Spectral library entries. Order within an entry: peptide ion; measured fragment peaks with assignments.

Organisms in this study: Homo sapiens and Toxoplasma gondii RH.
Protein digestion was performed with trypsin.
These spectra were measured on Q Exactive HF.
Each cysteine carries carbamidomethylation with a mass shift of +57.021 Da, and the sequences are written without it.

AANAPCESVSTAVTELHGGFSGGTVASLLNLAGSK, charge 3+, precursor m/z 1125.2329
257.1250	9	b3
258.0911	2	internal PC
283.1415	1	internal NAP
285.1191	1	?
291.1659	2	y3
300.1673	3	a4
328.1620	4	b4
362.2057	3	y4
387.1340	7	internal PCE
456.1546	2	?
458.1755	2	?
474.1658	3	internal PCES
475.2863	3	y5
545.2327	1	?
555.2221	3	?
573.2324	2	internal PCESV
589.3350	7	y6
642.2578	2	?
660.2677	1	internal PCESVS
663.3034	1	?
676.3505	1	?
684.2217	1	?
702.4085	6	y7
707.3533	1	?
714.2894	1	b7
742.3407	2	?
764.3802	2	?
801.3132	2	b8
815.5033	3	y8
821.3907	3	?
834.3798	2	?
859.4295	3	?
878.4548	2	y19-NH3++
886.9619	13	y19++
902.5270	10	y9
913.4142	3	?
932.4308	3	?
944.0229	4	?
946.4793	3	?
973.5665	11	y10
979.4703	3	?
984.4398	3	?
1010.5237	4	?
1016.1802	27	?
1058.5499	14	y22++
1108.5510	4	?
1143.5958	23	y24++
1195.1414	5	?
1237.6425	47	y26++
1267.5952	10	?
1287.7050	26	y14
1330.7018	39	y28++
1374.7465	18	y15
1395.2133	34	y29++
1475.2350	20	y30++
1514.7462	14	y31-H2O++
1523.7559	100	y31++
1578.8385	17	y17
1635.8608	60	y18
1772.9248	25	y19
Assignment confidence: 0.99

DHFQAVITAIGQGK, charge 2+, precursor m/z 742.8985
120.0812	5	immonium F
129.1026	8	y1-H2O
136.0762	6	?
175.1194	6	?
204.1349	9	y2
225.0991	10	a2
236.0669	9	?
253.0938	70	b2
284.1387	7	?
290.0991	11	?
315.1662	7	y3-NH3
332.1952	8	y3
354.1805	7	?
373.2105	18	?
382.1505	13	b3-H2O
389.2152	43	y4
400.1618	54	b3
417.1900	8	?
428.2885	28	?
447.7250	7	b8-H2O++
499.3210	10	?
500.2263	7	a4
502.3019	30	y5
510.2122	10	b4-H2O
528.2188	30	b4
549.3002	6	?
558.3094	10	?
571.2651	7	a5
573.3390	27	y6
581.2441	12	b5-H2O
584.3405	9	?
599.2585	50	b5
634.8477	26	?
640.3012	6	?
645.3249	6	?
656.3737	10	y7-H2O
664.3232	12	?
674.3846	54	y7
680.3178	9	b6-H2O
685.3890	8	y13++
692.3197	30	?
698.3260	67	b6
711.3336	9	?
731.4132	7	?
787.4727	62	y8
797.4025	11	?
811.4145	29	b7
838.3843	16	?
845.4680	47	?
871.4495	46	?
886.5370	46	y9
894.4514	42	b8-H2O
912.4594	19	b8
928.4840	16	?
957.5848	73	y10
965.4849	42	b9-H2O
984.5442	58	?
1023.5231	24	?
1068.6000	51	y11-NH3
1085.6305	67	y11
1138.5608	54	?
1154.5883	30	?
1232.6975	100	y12
1268.6825	57	?
Assignment confidence: 0.99

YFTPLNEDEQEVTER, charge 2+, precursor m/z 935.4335
136.0761	2	immonium Y
175.1194	1	y1
183.1498	2	internal PL-CO
207.1133	1	?
211.1445	1	internal PL
235.1079	1	?
283.1447	7	a2
294.1823	1	?
311.1400	5	b2
325.1877	2	internal PLN
350.1353	8	?
405.2108	4	y3
412.1870	2	b3
435.2239	2	?
454.2295	1	internal PLNE
474.1688	3	?
504.2800	5	y4
543.1886	2	?
561.1960	2	?
564.2700	2	?
569.2551	3	internal PLNED
633.3215	5	y5
636.3012	3	?
646.2928	2	?
656.2756	2	?
670.3110	1	?
674.2892	2	?
692.3037	1	?
721.3298	3	y12-NH3++
723.3327	3	?
729.8408	13	y12++
744.3628	2	?
761.3793	11	y6
771.3605	6	y13-H2O++
780.3657	4	y13++
802.3815	5	?
808.3414	2	?
820.3888	57	?
872.4219	4	?
890.4224	22	y7
895.4244	1	?
907.4818	4	?
918.4203	2	?
933.4804	17	?
987.4390	2	y8-H2O
1005.4507	30	y8
1039.4750	2	?
1044.5074	8	?
1061.5339	6	?
1116.4889	6	y9-H2O
1134.4941	28	y9
1176.5647	14	?
1231.5112	10	y10-NH3
1248.5367	74	y10
1259.5129	4	?
1287.5975	5	?
1305.6007	13	?
1361.6178	28	y11
1372.6019	6	?
1406.6552	17	?
1441.6698	5	?
1458.6737	100	y12
1559.7268	14	y13
Assignment confidence: 0.99

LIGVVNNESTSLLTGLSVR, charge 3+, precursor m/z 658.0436
120.0813	9	?
129.1027	4	?
136.0761	9	?
175.1196	7	y1
198.0879	2	?
199.1811	5	a2
201.1235	3	?
217.1341	2	?
233.1286	3	?
245.1279	3	?
261.1247	4	?
333.1785	2	?
361.2195	3	y3
392.1974	5	?
442.2784	6	?
474.3044	3	y4
475.2217	3	?
480.2450	10	?
485.7556	15	?
492.2408	10	?
525.3075	2	?
531.3280	26	y5
558.3631	3	?
577.7954	6	?
579.3198	10	?
596.3843	5	b6
605.3277	22	?
613.3646	4	?
617.0448	30	?
623.3437	3	y12-NH3++
629.4003	3	?
632.3730	55	y6
638.3386	5	?
640.3698	12	?
648.8322	3	?
649.3385	10	?
703.4314	5	?
706.4376	17	?
715.4147	10	?
718.4130	21	?
726.3853	37	?
733.4027	10	?
745.4567	38	y7
776.2042	5	?
787.4235	4	?
794.4141	5	?
805.4426	56	?
824.4125	5	?
854.4366	5	?
858.5419	10	y8
873.4530	40	?
880.4344	5	?
889.4907	8	?
895.5311	13	?
908.4901	6	b9-H2O
919.5049	8	?
945.5749	9	y9
952.5110	43	?
970.5029	100	?
986.6045	29	?
1057.5388	77	?
1099.5756	49	?
1154.5931	20	?
1186.6039	21	?
Assignment confidence: 0.99